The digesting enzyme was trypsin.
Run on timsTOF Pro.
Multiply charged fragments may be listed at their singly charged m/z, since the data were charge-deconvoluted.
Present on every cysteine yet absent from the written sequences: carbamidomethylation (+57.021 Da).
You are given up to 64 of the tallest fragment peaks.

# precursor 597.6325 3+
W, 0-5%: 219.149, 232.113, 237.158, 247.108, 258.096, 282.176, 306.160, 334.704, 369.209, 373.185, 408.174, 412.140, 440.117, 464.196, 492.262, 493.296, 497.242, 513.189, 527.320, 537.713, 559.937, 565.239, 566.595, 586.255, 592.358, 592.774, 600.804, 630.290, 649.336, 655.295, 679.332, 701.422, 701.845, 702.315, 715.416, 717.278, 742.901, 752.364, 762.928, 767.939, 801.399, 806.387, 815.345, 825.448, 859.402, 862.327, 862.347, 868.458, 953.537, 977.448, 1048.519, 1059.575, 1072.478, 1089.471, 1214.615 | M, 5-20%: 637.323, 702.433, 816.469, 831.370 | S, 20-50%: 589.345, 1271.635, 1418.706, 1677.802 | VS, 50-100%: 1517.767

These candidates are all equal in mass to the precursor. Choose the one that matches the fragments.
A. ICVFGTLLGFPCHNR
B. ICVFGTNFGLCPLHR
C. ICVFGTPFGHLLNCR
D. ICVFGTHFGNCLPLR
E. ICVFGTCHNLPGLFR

Final answer: E, ICVFGTCHNLPGLFR. How many b and y ions does each candidate match? 7 for A, 6 for B, 6 for C, 6 for D and 11 for E.

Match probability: 99%
Assigned peaks: 373.19 -> b3 | 412.14 -> int(CHN) | 464.20 -> int(CVFG) | 513.19 -> int(TCHN) | 559.94 -> y14 3+ | 589.35 -> y5 | 592.77 -> b10-H2O 2+ | 702.43 -> y6 | 816.47 -> y7 | 953.54 -> y8 | 1089.47 -> b9 | 1214.62 -> y10 | 1271.64 -> y11 | 1418.71 -> y12 | 1517.77 -> y13 | 1677.80 -> y14